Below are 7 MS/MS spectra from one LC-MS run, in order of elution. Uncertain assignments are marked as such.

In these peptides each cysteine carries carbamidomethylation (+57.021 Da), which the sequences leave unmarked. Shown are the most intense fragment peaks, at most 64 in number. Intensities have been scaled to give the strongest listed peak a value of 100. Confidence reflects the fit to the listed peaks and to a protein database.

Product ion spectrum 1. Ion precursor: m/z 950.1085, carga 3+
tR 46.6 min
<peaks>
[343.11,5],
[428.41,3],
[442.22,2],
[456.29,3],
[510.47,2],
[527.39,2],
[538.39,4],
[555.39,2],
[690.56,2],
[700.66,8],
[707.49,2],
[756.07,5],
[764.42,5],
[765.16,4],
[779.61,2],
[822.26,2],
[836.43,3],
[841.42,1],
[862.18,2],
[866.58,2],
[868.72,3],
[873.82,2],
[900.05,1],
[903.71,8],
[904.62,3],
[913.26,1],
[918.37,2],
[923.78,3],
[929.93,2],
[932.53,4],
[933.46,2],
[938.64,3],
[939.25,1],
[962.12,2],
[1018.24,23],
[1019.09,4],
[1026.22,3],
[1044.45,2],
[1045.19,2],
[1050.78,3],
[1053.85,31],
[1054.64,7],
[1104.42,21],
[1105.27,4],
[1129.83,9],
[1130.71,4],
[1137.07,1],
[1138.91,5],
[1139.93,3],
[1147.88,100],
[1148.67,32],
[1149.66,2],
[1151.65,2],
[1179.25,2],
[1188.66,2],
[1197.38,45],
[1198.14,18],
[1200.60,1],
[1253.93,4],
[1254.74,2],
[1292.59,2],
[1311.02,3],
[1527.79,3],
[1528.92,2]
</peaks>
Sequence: LNN(deam)LVSTANDYDQPFCASHLHFQR - possible, 45%; or LN(deam)NLVSTANDYDQPFCASHLHFQR - unlikely, 20%; or LNNLVSTAN(deam)DYDQPFCASHLHFQR - unlikely, 10%; or LNNLVSTANDYDQPFCASHLHFQ(deam)R - unlikely, 5%
The fragments leave the site open.
What each peak is for the leading candidate:
<peaks>
[343.11,5] <b3>,
[428.41,3] <unassigned>,
[442.22,2] <unassigned>,
[456.29,3] <b4>,
[510.47,2] <unassigned>,
[527.39,2] <unassigned>,
[538.39,4] <b5-NH3>,
[555.39,2] <b5>,
[690.56,2] <unassigned>,
[700.66,8] <unassigned>,
[707.49,2] <unassigned>,
[756.07,5] <unassigned>,
[764.42,5] <y12++>,
[765.16,4] <unassigned>,
[779.61,2] <unassigned>,
[822.26,2] <unassigned>,
[836.43,3] <unassigned>,
[841.42,1] <unassigned>,
[862.18,2] <unassigned>,
[866.58,2] <unassigned>,
[868.72,3] <unassigned>,
[873.82,2] <unassigned>,
[900.05,1] <unassigned>,
[903.71,8] <y14++>,
[904.62,3] <unassigned>,
[913.26,1] <unassigned>,
[918.37,2] <unassigned>,
[923.78,3] <unassigned>,
[929.93,2] <unassigned>,
[932.53,4] <unassigned>,
[933.46,2] <unassigned>,
[938.64,3] <unassigned>,
[939.25,1] <unassigned>,
[962.12,2] <unassigned>,
[1018.24,23] <y16++>,
[1019.09,4] <unassigned>,
[1026.22,3] <unassigned>,
[1044.45,2] <unassigned>,
[1045.19,2] <unassigned>,
[1050.78,3] <unassigned>,
[1053.85,31] <y17++>,
[1054.64,7] <unassigned>,
[1104.42,21] <y18++>,
[1105.27,4] <unassigned>,
[1129.83,9] <unassigned>,
[1130.71,4] <unassigned>,
[1137.07,1] <unassigned>,
[1138.91,5] <unassigned>,
[1139.93,3] <unassigned>,
[1147.88,100] <y19++>,
[1148.67,32] <unassigned>,
[1149.66,2] <unassigned>,
[1151.65,2] <unassigned>,
[1179.25,2] <unassigned>,
[1188.66,2] <unassigned>,
[1197.38,45] <y20++>,
[1198.14,18] <unassigned>,
[1200.60,1] <unassigned>,
[1253.93,4] <y21++>,
[1254.74,2] <unassigned>,
[1292.59,2] <unassigned>,
[1311.02,3] <y22++>,
[1527.79,3] <y12>,
[1528.92,2] <y12 isotope>
</peaks>

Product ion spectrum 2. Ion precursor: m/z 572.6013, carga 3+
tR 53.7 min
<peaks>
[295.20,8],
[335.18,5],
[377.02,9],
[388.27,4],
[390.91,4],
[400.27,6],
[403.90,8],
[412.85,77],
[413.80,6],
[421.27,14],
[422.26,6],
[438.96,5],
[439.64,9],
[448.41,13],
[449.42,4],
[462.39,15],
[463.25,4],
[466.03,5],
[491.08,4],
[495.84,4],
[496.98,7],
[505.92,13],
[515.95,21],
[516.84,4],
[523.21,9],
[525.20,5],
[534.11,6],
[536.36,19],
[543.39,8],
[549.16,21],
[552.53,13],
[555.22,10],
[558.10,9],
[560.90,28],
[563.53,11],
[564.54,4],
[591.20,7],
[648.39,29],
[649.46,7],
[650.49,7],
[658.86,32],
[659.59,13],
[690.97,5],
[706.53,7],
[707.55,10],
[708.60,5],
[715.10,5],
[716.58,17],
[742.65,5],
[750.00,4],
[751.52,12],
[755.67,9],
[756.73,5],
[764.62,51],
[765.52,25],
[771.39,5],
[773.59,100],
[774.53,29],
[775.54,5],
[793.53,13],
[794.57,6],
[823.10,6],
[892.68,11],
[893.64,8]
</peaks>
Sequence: unassigned

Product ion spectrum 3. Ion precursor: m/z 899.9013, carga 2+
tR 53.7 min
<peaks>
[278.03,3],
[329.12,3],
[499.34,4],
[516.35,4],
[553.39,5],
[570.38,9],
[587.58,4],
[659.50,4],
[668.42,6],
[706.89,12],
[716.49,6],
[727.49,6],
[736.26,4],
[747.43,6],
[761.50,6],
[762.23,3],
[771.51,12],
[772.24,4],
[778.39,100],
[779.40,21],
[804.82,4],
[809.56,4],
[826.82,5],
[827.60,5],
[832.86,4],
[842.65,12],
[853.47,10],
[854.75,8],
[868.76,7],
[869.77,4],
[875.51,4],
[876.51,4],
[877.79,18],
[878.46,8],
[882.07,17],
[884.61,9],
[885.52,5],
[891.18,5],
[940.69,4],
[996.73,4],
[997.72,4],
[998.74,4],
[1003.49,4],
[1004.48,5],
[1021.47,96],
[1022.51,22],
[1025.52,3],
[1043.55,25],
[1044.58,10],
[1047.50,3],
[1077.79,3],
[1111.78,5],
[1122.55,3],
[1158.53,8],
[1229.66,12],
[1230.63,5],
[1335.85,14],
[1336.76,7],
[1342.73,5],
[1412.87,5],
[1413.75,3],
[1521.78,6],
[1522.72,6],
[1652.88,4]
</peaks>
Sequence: AWAQLADPATGCAWMK, carrying a sodium ion in place of a proton (+21.982 Da) at an undetermined site - probable, 90%
What each peak is:
<peaks>
[278.03,3] <unassigned>,
[329.12,3] <b3>,
[499.34,4] <unassigned>,
[516.35,4] <unassigned>,
[553.39,5] <b5-NH3>,
[570.38,9] <b5>,
[587.58,4] <unassigned>,
[659.50,4] <unassigned>,
[668.42,6] <unassigned>,
[706.89,12] <unassigned>,
[716.49,6] <unassigned>,
[727.49,6] <unassigned>,
[736.26,4] <unassigned>,
[747.43,6] <unassigned>,
[761.50,6] <b7-NH3>,
[762.23,3] <unassigned>,
[771.51,12] <y14++>,
[772.24,4] <unassigned>,
[778.39,100] <b7>,
[779.40,21] <b7 isotope>,
[804.82,4] <unassigned>,
[809.56,4] <unassigned>,
[826.82,5] <unassigned>,
[827.60,5] <unassigned>,
[832.86,4] <unassigned>,
[842.65,12] <unassigned>,
[853.47,10] <y7>,
[854.75,8] <unassigned>,
[868.76,7] <unassigned>,
[869.77,4] <unassigned>,
[875.51,4] <b8>,
[876.51,4] <unassigned>,
[877.79,18] <unassigned>,
[878.46,8] <unassigned>,
[882.07,17] <unassigned>,
[884.61,9] <unassigned>,
[885.52,5] <unassigned>,
[891.18,5] <unassigned>,
[940.69,4] <unassigned>,
[996.73,4] <unassigned>,
[997.72,4] <unassigned>,
[998.74,4] <unassigned>,
[1003.49,4] <y9-H2O>,
[1004.48,5] <y9-NH3>,
[1021.47,96] <y9>,
[1022.51,22] <y9 isotope>,
[1025.52,3] <unassigned>,
[1043.55,25] <unassigned>,
[1044.58,10] <unassigned>,
[1047.50,3] <b10>,
[1077.79,3] <unassigned>,
[1111.78,5] <unassigned>,
[1122.55,3] <unassigned>,
[1158.53,8] <y10>,
[1229.66,12] <y11>,
[1230.63,5] <y11 isotope>,
[1335.85,14] <unassigned>,
[1336.76,7] <unassigned>,
[1342.73,5] <y12>,
[1412.87,5] <unassigned>,
[1413.75,3] <unassigned>,
[1521.78,6] <b14>,
[1522.72,6] <b14 isotope>,
[1652.88,4] <b15>
</peaks>

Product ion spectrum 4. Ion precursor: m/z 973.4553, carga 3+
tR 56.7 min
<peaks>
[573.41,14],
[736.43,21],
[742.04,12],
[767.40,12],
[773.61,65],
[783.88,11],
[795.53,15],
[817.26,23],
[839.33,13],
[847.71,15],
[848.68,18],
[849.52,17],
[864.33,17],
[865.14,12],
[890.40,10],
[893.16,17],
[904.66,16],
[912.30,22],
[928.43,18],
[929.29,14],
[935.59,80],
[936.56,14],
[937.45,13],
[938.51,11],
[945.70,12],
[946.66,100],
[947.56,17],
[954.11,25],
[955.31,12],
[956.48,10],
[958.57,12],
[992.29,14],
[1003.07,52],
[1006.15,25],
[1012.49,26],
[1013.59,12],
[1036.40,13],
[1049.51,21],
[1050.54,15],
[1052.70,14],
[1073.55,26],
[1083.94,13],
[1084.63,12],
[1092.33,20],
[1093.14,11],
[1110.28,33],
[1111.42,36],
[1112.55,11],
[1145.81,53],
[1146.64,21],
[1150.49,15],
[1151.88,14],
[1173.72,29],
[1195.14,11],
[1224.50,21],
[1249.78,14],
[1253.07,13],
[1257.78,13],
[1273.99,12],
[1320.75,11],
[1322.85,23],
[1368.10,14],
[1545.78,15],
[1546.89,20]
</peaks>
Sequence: LADDDVADVLPPEHGQLVYLSEDETR, carrying a sodium ion in place of a proton (+21.982 Da) at an undetermined site - probable, 90%
What each peak is:
<peaks>
[573.41,14] <unassigned>,
[736.43,21] <y6>,
[742.04,12] <unassigned>,
[767.40,12] <unassigned>,
[773.61,65] <y13++>,
[783.88,11] <b15++>,
[795.53,15] <unassigned>,
[817.26,23] <unassigned>,
[839.33,13] <unassigned>,
[847.71,15] <unassigned>,
[848.68,18] <unassigned>,
[849.52,17] <unassigned>,
[864.33,17] <unassigned>,
[865.14,12] <unassigned>,
[890.40,10] <unassigned>,
[893.16,17] <unassigned>,
[904.66,16] <b17++>,
[912.30,22] <y24+++>,
[928.43,18] <unassigned>,
[929.29,14] <unassigned>,
[935.59,80] <y16++>,
[936.56,14] <unassigned>,
[937.45,13] <unassigned>,
[938.51,11] <unassigned>,
[945.70,12] <unassigned>,
[946.66,100] <unassigned>,
[947.56,17] <unassigned>,
[954.11,25] <b18++>,
[955.31,12] <unassigned>,
[956.48,10] <unassigned>,
[958.57,12] <unassigned>,
[992.29,14] <y17++>,
[1003.07,52] <unassigned>,
[1006.15,25] <unassigned>,
[1012.49,26] <y8>,
[1013.59,12] <y8 isotope>,
[1036.40,13] <unassigned>,
[1049.51,21] <b10>,
[1050.54,15] <b10 isotope>,
[1052.70,14] <unassigned>,
[1073.55,26] <unassigned>,
[1083.94,13] <unassigned>,
[1084.63,12] <unassigned>,
[1092.33,20] <b20++>,
[1093.14,11] <unassigned>,
[1110.28,33] <y19++>,
[1111.42,36] <y9>,
[1112.55,11] <y9 isotope>,
[1145.81,53] <y20++>,
[1146.64,21] <unassigned>,
[1150.49,15] <unassigned>,
[1151.88,14] <unassigned>,
[1173.72,29] <unassigned>,
[1195.14,11] <y21++>,
[1224.50,21] <y10>,
[1249.78,14] <unassigned>,
[1253.07,13] <y22++>,
[1257.78,13] <b23++>,
[1273.99,12] <unassigned>,
[1320.75,11] <unassigned>,
[1322.85,23] <unassigned>,
[1368.10,14] <y24++>,
[1545.78,15] <unassigned>,
[1546.89,20] <y13>
</peaks>

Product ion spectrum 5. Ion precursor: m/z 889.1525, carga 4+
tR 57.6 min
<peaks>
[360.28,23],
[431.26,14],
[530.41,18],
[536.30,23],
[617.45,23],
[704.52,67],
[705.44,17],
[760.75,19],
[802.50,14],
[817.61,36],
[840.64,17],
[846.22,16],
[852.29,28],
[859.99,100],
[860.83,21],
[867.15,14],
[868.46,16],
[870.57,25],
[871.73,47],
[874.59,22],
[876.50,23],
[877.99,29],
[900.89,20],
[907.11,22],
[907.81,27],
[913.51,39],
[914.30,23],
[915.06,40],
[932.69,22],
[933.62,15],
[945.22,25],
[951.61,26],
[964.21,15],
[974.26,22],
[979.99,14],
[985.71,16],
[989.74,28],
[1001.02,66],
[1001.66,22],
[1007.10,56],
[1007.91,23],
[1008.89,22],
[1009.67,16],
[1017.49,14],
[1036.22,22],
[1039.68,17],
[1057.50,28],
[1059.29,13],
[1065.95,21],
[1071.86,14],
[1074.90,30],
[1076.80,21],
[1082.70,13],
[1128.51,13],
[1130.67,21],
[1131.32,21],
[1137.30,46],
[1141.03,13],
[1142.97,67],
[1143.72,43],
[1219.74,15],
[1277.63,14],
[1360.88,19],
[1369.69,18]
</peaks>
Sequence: KYEDGPPELLDRPEDGWDGSEEIALSSVAGAGR + a calcium ion in place of two protons (+37.947 Da) (site open) - possible, 40%
What each peak is:
<peaks>
[360.28,23] <y4>,
[431.26,14] <y5>,
[530.41,18] <y6>,
[536.30,23] <b4>,
[617.45,23] <y7>,
[704.52,67] <y8>,
[705.44,17] <y8 isotope>,
[760.75,19] <unassigned>,
[802.50,14] <unassigned>,
[817.61,36] <y9>,
[840.64,17] <unassigned>,
[846.22,16] <unassigned>,
[852.29,28] <unassigned>,
[859.99,100] <unassigned>,
[860.83,21] <unassigned>,
[867.15,14] <unassigned>,
[868.46,16] <unassigned>,
[870.57,25] <y10-H2O>,
[871.73,47] <y17++>,
[874.59,22] <unassigned>,
[876.50,23] <unassigned>,
[877.99,29] <b15++>,
[900.89,20] <unassigned>,
[907.11,22] <unassigned>,
[907.81,27] <unassigned>,
[913.51,39] <b24+++>,
[914.30,23] <unassigned>,
[915.06,40] <unassigned>,
[932.69,22] <unassigned>,
[933.62,15] <unassigned>,
[945.22,25] <unassigned>,
[951.61,26] <unassigned>,
[964.21,15] <unassigned>,
[974.26,22] <unassigned>,
[979.99,14] <unassigned>,
[985.71,16] <unassigned>,
[989.74,28] <unassigned>,
[1001.02,66] <unassigned>,
[1001.66,22] <y11>,
[1007.10,56] <y29+++>,
[1007.91,23] <unassigned>,
[1008.89,22] <unassigned>,
[1009.67,16] <unassigned>,
[1017.49,14] <unassigned>,
[1036.22,22] <unassigned>,
[1039.68,17] <unassigned>,
[1057.50,28] <unassigned>,
[1059.29,13] <unassigned>,
[1065.95,21] <unassigned>,
[1071.86,14] <unassigned>,
[1074.90,30] <unassigned>,
[1076.80,21] <unassigned>,
[1082.70,13] <unassigned>,
[1128.51,13] <unassigned>,
[1130.67,21] <y12>,
[1131.32,21] <unassigned>,
[1137.30,46] <unassigned>,
[1141.03,13] <unassigned>,
[1142.97,67] <y32+++>,
[1143.72,43] <unassigned>,
[1219.74,15] <unassigned>,
[1277.63,14] <unassigned>,
[1360.88,19] <unassigned>,
[1369.69,18] <unassigned>
</peaks>

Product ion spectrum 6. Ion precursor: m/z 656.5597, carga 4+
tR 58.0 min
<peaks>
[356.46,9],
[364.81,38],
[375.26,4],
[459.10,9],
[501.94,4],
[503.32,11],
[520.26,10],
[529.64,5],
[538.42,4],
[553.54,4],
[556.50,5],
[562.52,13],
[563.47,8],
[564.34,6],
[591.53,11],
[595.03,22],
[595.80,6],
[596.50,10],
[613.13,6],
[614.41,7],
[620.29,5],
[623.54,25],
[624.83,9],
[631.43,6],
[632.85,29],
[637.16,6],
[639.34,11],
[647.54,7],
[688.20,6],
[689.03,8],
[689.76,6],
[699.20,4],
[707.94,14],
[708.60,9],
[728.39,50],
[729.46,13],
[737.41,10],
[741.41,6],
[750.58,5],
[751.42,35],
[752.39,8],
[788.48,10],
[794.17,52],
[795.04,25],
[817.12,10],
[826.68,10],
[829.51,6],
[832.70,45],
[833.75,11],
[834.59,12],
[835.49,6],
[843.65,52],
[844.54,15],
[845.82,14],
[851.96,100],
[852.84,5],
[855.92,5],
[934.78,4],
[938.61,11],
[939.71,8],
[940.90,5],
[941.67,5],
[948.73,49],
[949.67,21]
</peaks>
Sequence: no peptide assigned

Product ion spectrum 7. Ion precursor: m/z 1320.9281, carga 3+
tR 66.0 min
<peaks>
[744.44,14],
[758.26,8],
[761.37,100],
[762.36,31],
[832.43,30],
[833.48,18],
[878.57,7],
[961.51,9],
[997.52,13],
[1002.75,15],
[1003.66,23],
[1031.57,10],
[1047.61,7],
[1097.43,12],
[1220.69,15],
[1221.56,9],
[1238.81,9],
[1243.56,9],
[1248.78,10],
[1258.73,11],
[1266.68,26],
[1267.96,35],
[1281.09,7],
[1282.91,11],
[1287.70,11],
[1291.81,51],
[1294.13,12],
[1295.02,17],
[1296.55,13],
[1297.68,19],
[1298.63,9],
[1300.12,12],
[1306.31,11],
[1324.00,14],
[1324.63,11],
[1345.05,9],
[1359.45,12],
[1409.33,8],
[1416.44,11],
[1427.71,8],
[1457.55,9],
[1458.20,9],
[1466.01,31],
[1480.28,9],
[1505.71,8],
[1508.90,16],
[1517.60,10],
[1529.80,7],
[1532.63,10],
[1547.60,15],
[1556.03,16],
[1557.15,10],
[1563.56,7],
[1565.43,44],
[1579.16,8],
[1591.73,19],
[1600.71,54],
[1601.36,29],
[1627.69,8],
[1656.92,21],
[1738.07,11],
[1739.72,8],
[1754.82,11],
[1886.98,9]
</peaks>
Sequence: FHDLVSN(deam)SMPWPPGTAPVSCEEM(ox)MLQGLAPGTCGGGR - unlikely, 35%; or FHDLVSNSMPWPPGTAPVSCEEM(ox)MLQGLAPGTCGGGR at M+1 - unlikely, 20%
What each peak is for the leading candidate:
<peaks>
[744.44,14] <y8-NH3>,
[758.26,8] <unassigned>,
[761.37,100] <y8>,
[762.36,31] <y8 isotope>,
[832.43,30] <y9>,
[833.48,18] <y9 isotope>,
[878.57,7] <unassigned>,
[961.51,9] <unassigned>,
[997.52,13] <unassigned>,
[1002.75,15] <b19-H2O++ or y11>,
[1003.66,23] <unassigned>,
[1031.57,10] <unassigned>,
[1047.61,7] <unassigned>,
[1097.43,12] <unassigned>,
[1220.69,15] <b22++>,
[1221.56,9] <unassigned>,
[1238.81,9] <unassigned>,
[1243.56,9] <y13>,
[1248.78,10] <unassigned>,
[1258.73,11] <unassigned>,
[1266.68,26] <unassigned>,
[1267.96,35] <unassigned>,
[1281.09,7] <unassigned>,
[1282.91,11] <unassigned>,
[1287.70,11] <unassigned>,
[1291.81,51] <unassigned>,
[1294.13,12] <b23++>,
[1295.02,17] <unassigned>,
[1296.55,13] <unassigned>,
[1297.68,19] <b11-H2O>,
[1298.63,9] <unassigned>,
[1300.12,12] <unassigned>,
[1306.31,11] <unassigned>,
[1324.00,14] <y26++>,
[1324.63,11] <unassigned>,
[1345.05,9] <unassigned>,
[1359.45,12] <unassigned>,
[1409.33,8] <unassigned>,
[1416.44,11] <unassigned>,
[1427.71,8] <unassigned>,
[1457.55,9] <unassigned>,
[1458.20,9] <unassigned>,
[1466.01,31] <unassigned>,
[1480.28,9] <b26++>,
[1505.71,8] <unassigned>,
[1508.90,16] <b27++>,
[1517.60,10] <unassigned>,
[1529.80,7] <unassigned>,
[1532.63,10] <unassigned>,
[1547.60,15] <unassigned>,
[1556.03,16] <unassigned>,
[1557.15,10] <unassigned>,
[1563.56,7] <unassigned>,
[1565.43,44] <b28++>,
[1579.16,8] <unassigned>,
[1591.73,19] <b29-H2O++>,
[1600.71,54] <b29++>,
[1601.36,29] <unassigned>,
[1627.69,8] <unassigned>,
[1656.92,21] <unassigned>,
[1738.07,11] <unassigned>,
[1739.72,8] <unassigned>,
[1754.82,11] <unassigned>,
[1886.98,9] <unassigned>
</peaks>

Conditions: Organism(s): Trypanosoma brucei brucei TREU927. Sample details: strain: TREU927; material: affinity-purified mitoribosomal small subunit assembly intermediate. For digestion, trypsin was used. Mass spectrometer: LTQ Orbitrap Elite. Fragment masses are of low resolution, good to about 0.5 m/z.